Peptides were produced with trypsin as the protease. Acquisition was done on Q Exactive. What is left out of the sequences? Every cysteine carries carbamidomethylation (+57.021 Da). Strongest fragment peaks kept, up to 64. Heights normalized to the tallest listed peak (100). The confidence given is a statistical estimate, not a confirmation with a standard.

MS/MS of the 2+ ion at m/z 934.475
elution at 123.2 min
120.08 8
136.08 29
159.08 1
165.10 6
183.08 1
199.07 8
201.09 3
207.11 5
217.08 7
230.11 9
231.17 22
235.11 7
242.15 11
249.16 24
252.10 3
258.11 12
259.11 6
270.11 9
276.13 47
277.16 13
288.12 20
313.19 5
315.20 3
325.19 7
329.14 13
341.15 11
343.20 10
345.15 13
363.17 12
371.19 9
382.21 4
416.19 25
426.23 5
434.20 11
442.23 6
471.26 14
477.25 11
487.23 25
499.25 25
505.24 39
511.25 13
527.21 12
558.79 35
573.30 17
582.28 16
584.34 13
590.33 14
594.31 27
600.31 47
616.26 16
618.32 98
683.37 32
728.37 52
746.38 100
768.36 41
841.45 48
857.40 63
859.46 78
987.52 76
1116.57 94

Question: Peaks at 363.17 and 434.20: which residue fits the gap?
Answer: The distance between the peaks is 71.03, which fits the residue mass of alanine (A), 71.04.

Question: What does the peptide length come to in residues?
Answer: Residue count: 18.

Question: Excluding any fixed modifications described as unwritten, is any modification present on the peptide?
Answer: None.

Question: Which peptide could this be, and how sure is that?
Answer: FQSAAIGALQEASEAYLV
Posterior probability: 99%

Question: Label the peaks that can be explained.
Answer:
- b8+, 746.38
- b6+, 618.32
- b11+, 1116.57
- b9+, 859.46
- b10+, 987.52
- b8-H2O+, 728.37
- b9-H2O+, 841.45
- b2+, 276.13
- b6-H2O+, 600.31
- b5+, 505.24
- immonium Y, 136.08
- y5+, 594.31
- b5-H2O+, 487.23
- b4-H2O+, 416.19
- y2+, 231.17
- int(EAS), 288.12
- a6+, 590.33
- int(QEA), 329.14
- b3-H2O+, 345.15
- int(QE), 258.11
- b3+, 363.17
- a5+, 477.25
- b4+, 434.20
- int(LQ), 242.15
- int(SAAI), 343.20
- int(LQE), 371.19
- int(SAA), 230.11
- int(EAS-H2O), 270.11
- immonium F, 120.08
- int(SE-H2O), 199.07
- int(SE), 217.08
- int(AY), 235.11
- int(ALQE), 442.23
- b2-NH3+, 259.11
- int(ALQ), 313.19
- int(AY-CO), 207.11
- int(EA), 201.09
- int(SA), 159.08
- int(EA-H2O), 183.08